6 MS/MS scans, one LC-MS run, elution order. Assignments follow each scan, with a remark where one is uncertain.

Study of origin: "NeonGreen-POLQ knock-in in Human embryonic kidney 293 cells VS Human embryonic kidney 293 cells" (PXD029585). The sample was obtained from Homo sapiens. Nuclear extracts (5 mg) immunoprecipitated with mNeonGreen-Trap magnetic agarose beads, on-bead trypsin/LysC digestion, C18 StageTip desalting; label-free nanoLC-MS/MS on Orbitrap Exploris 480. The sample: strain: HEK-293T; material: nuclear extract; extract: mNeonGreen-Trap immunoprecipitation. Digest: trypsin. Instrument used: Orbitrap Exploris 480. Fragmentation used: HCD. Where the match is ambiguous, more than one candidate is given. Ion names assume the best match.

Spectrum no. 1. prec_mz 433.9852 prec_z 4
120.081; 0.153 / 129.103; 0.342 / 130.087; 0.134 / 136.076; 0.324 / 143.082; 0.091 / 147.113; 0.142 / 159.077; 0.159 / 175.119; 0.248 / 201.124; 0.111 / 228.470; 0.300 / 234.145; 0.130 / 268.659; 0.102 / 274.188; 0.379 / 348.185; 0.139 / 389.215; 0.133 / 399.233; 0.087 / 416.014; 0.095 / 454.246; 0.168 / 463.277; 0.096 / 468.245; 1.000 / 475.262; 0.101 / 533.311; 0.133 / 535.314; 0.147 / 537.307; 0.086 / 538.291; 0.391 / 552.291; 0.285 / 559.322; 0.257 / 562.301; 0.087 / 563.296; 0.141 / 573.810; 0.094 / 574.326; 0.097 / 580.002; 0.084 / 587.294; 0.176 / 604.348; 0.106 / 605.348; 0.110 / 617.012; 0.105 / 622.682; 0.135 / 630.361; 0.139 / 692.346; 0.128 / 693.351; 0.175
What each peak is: no assignments
Suggested sequence: unidentified

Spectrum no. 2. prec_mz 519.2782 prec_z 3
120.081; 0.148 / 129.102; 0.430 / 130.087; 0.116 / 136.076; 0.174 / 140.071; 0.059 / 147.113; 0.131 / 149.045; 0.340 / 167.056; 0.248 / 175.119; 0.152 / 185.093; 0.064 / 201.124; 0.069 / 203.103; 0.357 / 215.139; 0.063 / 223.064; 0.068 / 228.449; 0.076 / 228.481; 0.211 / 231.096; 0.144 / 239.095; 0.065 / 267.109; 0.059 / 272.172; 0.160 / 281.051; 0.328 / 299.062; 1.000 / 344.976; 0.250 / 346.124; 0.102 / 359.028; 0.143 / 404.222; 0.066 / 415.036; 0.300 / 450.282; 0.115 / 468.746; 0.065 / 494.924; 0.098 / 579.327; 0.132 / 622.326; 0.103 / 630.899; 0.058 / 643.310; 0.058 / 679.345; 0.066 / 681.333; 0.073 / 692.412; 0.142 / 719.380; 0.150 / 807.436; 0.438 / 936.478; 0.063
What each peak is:
175.119: y1
719.380: y6
267.109: b2
622.326: b5
136.076: immonium Y
Suggested sequence: HEELLSKPNGIYR, probability 90%

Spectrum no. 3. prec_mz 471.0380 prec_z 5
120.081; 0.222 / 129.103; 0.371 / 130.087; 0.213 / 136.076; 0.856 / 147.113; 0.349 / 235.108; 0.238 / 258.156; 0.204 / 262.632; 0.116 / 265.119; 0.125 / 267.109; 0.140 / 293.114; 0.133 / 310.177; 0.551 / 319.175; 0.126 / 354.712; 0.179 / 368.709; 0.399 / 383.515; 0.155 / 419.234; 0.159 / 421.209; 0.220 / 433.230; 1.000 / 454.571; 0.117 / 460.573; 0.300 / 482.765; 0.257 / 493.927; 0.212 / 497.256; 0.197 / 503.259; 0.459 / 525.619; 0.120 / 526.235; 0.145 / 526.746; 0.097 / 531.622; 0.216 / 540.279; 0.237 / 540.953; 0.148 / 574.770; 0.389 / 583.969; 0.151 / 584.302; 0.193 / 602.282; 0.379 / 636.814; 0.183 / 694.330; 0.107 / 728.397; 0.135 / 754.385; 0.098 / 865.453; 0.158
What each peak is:
147.113: y1
310.177: y2
602.282: y4
636.814: y10++
694.330: y11++
267.109: b2
262.632: b4++
319.175: b5++
368.709: b6++
865.453: b7
433.230: b7++
482.765: b8++
540.279: b9++
460.573: b12+++
754.385: b13++
503.259: b13+++
540.953: b14+++
583.969: b15+++
129.103: y1-H2O
130.087: y1-NH3
421.209: y3-H2O
258.156: internal TR
265.119: internal EY-CO
293.114: internal EY
136.076: immonium Y
584.302: b15+++ iso1
Suggested sequence: HETRLVEVDSGRQIEYEYK, probability 99%

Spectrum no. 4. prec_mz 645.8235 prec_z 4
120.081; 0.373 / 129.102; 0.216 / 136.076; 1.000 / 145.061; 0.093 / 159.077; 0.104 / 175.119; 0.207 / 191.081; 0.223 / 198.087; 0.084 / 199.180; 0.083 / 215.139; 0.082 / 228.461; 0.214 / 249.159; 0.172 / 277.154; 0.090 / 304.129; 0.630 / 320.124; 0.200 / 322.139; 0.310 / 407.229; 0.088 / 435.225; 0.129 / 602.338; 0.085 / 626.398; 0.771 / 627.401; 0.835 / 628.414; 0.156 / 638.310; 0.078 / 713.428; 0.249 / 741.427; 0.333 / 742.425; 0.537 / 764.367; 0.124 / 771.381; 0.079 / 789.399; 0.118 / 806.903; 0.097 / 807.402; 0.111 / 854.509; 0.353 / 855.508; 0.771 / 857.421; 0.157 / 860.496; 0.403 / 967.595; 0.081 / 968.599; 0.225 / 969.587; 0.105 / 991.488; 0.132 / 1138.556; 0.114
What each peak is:
175.119: y1
764.367: y6
991.488: y8
1138.556: y9
638.310: y10++
145.061: b2
807.402: y14-H2O++
198.087: b3-H2O
120.081: immonium F
136.076: immonium Y
Suggested sequence: GSAGPM[Oxidation]RLYVGSLHFNITEDMLR, probability 90%

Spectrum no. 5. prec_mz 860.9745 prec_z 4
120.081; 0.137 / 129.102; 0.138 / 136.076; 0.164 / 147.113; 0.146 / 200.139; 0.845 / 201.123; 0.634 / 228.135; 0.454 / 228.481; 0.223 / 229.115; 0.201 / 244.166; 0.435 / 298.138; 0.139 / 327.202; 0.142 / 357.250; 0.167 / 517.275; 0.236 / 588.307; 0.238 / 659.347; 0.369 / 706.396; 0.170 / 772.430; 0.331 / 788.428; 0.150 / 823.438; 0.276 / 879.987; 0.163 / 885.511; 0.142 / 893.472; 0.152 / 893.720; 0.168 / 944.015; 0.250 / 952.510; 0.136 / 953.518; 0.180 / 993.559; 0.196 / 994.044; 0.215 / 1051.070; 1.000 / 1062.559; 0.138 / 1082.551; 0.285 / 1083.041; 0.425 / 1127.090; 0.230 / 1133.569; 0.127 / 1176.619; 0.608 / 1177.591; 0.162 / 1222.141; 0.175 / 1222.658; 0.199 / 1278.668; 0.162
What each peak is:
147.113: y1
517.275: y7
588.307: y8
659.347: y9
772.430: y10
885.511: y11
706.396: b12++
823.438: b14++
879.987: b15++
944.015: b16++
993.559: b17++
1051.070: b18++
1222.141: b22++
1278.668: b23++
129.102: y1-H2O
200.139: y2-H2O
201.123: y2-NH3
228.135: internal QV
298.138: internal APE
120.081: immonium F
136.076: immonium Y
Suggested sequence: RAPELYRAPFPLYALQVDPSTGLLIAAGGGGAAK, probability 90%

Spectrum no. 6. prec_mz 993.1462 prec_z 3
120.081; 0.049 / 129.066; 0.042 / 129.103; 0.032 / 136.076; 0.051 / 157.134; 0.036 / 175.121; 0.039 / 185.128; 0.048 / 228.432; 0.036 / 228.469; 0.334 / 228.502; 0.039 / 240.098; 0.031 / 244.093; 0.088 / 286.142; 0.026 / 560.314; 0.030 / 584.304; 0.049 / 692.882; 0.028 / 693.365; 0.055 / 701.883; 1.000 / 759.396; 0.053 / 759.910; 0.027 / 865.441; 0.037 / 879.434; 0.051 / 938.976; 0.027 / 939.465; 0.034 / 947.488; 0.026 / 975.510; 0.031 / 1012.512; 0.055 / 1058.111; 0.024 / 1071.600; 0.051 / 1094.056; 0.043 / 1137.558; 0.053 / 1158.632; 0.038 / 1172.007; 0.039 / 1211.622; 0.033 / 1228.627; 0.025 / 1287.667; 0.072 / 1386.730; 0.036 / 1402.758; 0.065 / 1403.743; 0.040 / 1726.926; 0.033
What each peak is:
175.121: y1
1402.758: y12
701.883: y12++
759.396: y13++
865.441: y15++
938.976: y16++
1012.512: y17++
1094.056: y18++
1137.558: y19++
185.128: b2
692.882: y12-H2O++
693.365: y12-NH3++
157.134: a2
244.093: internal QD
120.081: immonium F
136.076: immonium Y
Suggested sequence: IAEQDFSYFFPDDPPTFIFSPANRR, probability 90%